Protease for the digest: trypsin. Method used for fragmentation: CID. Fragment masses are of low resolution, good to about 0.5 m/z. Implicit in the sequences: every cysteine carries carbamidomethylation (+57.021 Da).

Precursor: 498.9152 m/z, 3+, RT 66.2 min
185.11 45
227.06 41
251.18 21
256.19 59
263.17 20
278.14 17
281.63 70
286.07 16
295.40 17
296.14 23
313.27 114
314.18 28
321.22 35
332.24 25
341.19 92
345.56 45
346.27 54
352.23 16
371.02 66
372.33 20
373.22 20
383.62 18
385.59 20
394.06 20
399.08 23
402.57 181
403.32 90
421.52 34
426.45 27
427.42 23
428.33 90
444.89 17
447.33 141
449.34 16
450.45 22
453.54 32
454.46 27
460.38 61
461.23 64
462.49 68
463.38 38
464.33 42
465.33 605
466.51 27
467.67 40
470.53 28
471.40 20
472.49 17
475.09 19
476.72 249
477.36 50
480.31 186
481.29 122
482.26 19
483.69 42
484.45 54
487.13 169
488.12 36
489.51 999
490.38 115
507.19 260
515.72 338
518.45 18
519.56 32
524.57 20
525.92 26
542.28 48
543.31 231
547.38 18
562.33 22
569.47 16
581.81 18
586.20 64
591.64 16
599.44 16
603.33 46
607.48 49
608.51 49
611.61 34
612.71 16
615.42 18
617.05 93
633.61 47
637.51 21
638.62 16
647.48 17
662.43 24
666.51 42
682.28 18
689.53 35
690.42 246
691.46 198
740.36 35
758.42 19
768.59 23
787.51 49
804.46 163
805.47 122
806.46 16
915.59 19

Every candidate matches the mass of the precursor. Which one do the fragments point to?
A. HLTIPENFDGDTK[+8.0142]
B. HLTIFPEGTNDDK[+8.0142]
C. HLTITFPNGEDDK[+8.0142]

Chosen: A (HLTIPENFDGDTK[+8.0142]). How many b and y ions match? 20 for A, 7 for B and 7 for C.

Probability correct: 99%
Labelled peaks: 465.33 b4, 515.72 y9(2+), 476.72 b8(2+), 690.42 y6, 543.31 y5, 804.46 y7, 447.33 b4-18, 428.33 y4, 256.19 y2, 466.51 b4 M+1, 562.33 b5, 251.18 b2